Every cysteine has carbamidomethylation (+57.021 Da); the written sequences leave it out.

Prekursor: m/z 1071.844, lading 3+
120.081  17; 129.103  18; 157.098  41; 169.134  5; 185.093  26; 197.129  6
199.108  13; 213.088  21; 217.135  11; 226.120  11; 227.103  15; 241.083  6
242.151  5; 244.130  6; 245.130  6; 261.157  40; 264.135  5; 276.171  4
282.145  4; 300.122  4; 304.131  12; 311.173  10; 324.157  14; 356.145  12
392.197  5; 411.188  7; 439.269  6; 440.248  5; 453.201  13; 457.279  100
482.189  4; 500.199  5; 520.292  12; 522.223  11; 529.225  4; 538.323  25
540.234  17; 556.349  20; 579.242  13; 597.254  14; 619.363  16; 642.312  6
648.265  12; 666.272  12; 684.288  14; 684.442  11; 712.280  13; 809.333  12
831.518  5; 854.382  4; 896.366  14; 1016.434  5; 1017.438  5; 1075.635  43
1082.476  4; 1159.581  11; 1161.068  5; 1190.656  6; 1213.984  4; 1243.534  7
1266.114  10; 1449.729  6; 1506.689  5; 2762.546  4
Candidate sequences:
1. SPPEEGSPDPDSTGALVEEEDPFFKVPVNK 0.90
Mods: none
Monoisotopic mass: 3212.5037 Da
Intensity explained: 84%
Bonds covered: 14 of 29
From protein: Pigment epithelium-derived factor (SERPINF1, P36955)
Residues: 24-53
Organism: Homo sapiens
Observed mass: 3212.510 Da
Stretches of unproven order: S1-P2, P8-D9, P10-E20, P22-F23, P27-V28, N29-K30
Assignments: 261.157 y2, 457.279 y4, 556.349 y5, 684.442 y6, 831.518 y7, 1075.635 y9, 538.323 y9^2, 1190.656 y10, 1159.581 y21^2, 185.093 b2, 282.145 b3, 411.188 b4, 540.234 b5, 597.254 b6, 684.288 b7, 896.366 b9, 129.103 y1-H2O, 244.130 y2-NH3, 439.269 y4-H2O, 440.248 y4-NH3, 1506.689 y28-NH3^2, 264.135 b3-H2O, 522.223 b5-H2O, 579.242 b6-H2O, 666.272 b7-H2O, 157.098 a2, 169.134 int(VP-CO), 197.129 int(VP), 199.108 int(PE-CO), 213.088 int(PD), 217.135 int(PF-CO), 227.103 int(PE), 242.151 int(GAL), 245.130 int(PF), 276.171 int(FK), 300.122 int(SPD), 311.173 int(PVN), 324.157 int(PPE), 356.145 int(PEE), 392.197 int(PFF), 453.201 int(PPEE), 500.199 int(PEEGS), 520.292 int(PFFK), 529.225 int(PDSTGA), 619.363 int(PFFKV), 120.081 Imm-F

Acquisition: The origin of the sample is Homo sapiens. Which fragmentation method? HCD.